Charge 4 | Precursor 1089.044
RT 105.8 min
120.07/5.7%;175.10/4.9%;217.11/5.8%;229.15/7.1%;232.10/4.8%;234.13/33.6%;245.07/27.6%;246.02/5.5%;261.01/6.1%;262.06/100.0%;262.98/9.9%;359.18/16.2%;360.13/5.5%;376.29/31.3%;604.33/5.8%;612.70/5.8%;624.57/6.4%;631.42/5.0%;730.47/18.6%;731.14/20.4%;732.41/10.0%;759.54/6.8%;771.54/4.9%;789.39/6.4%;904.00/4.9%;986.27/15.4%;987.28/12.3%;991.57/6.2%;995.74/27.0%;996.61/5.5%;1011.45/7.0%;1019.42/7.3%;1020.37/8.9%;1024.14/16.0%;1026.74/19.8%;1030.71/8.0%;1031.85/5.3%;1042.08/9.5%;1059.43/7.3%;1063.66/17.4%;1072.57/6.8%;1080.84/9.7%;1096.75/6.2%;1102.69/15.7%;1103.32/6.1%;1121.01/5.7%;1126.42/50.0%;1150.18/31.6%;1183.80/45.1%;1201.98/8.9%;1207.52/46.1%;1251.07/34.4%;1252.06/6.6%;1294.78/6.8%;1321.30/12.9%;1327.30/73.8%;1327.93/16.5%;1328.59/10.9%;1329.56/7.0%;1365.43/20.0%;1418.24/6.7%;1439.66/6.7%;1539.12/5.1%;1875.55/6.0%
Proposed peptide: NFNPMMATAAEVTVAQVEHLVEPGEIDPDHIHTPGIFIGR
Est. probability: 0.90
Modified residues: none
Elemental formula: C193H298N52O59S2
Theoretical neutral mass: 4352.1358 Da
Intensity explained: 37%
Neutral mass: 4352.147 Da
Order not shown by the fragments: N1-F2, P4-M5, M6-A10, T13-H19, L20-E22, P23-D27, P28-D29, H30-T33, P34-I38
Assigned peaks: {"y1": 175.10, "y2": 232.10, "y7": 759.54, "y11²⁺": 624.57, "y13²⁺": 730.47, "y18²⁺": 986.27, "y21³⁺": 771.54, "y28²⁺": 1539.12, "y29³⁺": 1059.43, "y30³⁺": 1102.69, "y35³⁺": 1251.07, "b2": 262.06, "b3": 376.29, "b5": 604.33, "y28-H2O³⁺": 1020.37, "b2-NH3": 245.07, "b3-NH3": 359.18, "b7-NH3": 789.39, "a2": 234.13, "immonium F": 120.07, "b3-NH3 isotope": 360.13}

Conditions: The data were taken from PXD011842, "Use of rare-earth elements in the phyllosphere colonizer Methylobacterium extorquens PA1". Organism of origin: Methylorubrum extorquens PA1. Sample details: strain: PA1; material: bacterial cells. The digesting enzyme was trypsin. How were the spectra acquired? On Orbitrap Fusion, using HCD. Low-resolution MS/MS; allow 0.5 m/z on fragment masses.